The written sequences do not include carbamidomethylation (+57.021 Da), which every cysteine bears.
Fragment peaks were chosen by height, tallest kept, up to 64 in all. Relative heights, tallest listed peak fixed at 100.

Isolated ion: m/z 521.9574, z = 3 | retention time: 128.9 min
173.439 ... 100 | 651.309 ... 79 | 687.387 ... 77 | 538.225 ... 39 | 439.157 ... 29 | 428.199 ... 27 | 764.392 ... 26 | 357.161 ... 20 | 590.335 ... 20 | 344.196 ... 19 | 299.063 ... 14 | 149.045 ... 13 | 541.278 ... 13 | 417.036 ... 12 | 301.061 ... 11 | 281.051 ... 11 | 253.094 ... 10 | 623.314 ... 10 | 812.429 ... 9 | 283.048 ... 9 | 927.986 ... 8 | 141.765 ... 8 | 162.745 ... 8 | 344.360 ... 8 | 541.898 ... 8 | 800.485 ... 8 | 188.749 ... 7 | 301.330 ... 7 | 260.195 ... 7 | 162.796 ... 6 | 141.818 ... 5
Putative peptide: DAHDVLLLPMQALK - 0.99
Modified residues: none; Elemental formula: C70H118N18O20S; Matched intensity: 60%; Backbone bonds with an ion: 7 of 13; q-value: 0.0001; Precursor neutral mass: 1562.850 Da; Residues the ladder does not order: D1-D4, M10-A12, L13-K14
Explained peaks: 260.195 is y2 +LK, 590.335 is y5 +MQA, 687.387 is y6 +P, 344.196 is y6 2+, 439.157 is b4, 538.225 is b5 +V, 651.309 is b6 +L, 764.392 is b7 +L, 623.314 is a6, 253.094 is HD internal, 357.161 is PMQ internal, 428.199 is PMQA internal, 541.278 is PMQAL internal

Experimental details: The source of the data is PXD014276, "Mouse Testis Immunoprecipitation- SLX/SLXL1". The sample was taken from Mus musculus. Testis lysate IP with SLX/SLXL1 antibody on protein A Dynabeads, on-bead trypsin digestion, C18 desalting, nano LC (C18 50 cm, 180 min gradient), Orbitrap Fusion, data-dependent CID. Sample conditions: material: testis lysate; treatment: SLX/SLXL1 antibody immunoprecipitation. Proteins were proteolysed with trypsin. Fragmentation mode: HCD.